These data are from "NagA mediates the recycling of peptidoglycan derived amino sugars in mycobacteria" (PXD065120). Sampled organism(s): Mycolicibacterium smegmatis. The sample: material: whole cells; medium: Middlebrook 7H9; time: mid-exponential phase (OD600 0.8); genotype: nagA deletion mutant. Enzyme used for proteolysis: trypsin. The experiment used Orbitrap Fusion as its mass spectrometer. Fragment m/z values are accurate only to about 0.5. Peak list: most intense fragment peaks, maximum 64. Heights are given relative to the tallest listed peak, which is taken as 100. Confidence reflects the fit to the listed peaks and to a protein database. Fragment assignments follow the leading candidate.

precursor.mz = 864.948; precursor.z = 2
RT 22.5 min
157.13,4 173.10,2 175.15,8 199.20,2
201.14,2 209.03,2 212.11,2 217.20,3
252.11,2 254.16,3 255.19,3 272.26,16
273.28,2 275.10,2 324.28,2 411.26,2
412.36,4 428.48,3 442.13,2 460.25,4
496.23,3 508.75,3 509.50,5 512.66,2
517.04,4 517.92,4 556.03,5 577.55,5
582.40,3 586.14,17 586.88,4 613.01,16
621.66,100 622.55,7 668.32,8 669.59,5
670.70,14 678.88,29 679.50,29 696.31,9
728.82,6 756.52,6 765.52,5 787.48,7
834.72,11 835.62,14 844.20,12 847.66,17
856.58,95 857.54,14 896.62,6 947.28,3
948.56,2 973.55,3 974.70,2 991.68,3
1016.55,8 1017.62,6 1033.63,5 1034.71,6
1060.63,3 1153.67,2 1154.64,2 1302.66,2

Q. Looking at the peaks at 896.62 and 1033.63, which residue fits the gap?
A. With a residue mass of 137.06, histidine (H) matches the gap of 137.01.

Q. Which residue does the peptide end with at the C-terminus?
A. Arginine, i.e. R.

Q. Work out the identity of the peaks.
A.
- y1, 175.15
- y2, 272.26
- y3, 428.48
- y5, 669.59
- y7, 896.62
- y8, 1033.63
- y9++, 586.14
- y10++, 621.66
- y11++, 678.88
- b2, 201.14
- b7, 696.31
- b9, 947.28
- b10, 1060.63
- y1-H2O, 157.13
- y2-H2O, 254.16
- y2-NH3, 255.19
- y3-NH3, 411.26
- y8-NH3, 1016.55
- y9-NH3, 1153.67
- a2, 173.10
- a5, 460.25
- a7, 668.32
- y8-NH3 isotope, 1017.62

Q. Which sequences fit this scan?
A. VTGDDAHHNLLQRPR
Assignment confidence: near certain

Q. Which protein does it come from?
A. Cytochrome bc1 complex cytochrome b subunit (MSMEG_4263, A0R052), residues 354 to 368.

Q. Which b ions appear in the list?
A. b2, b7, b9 and b10.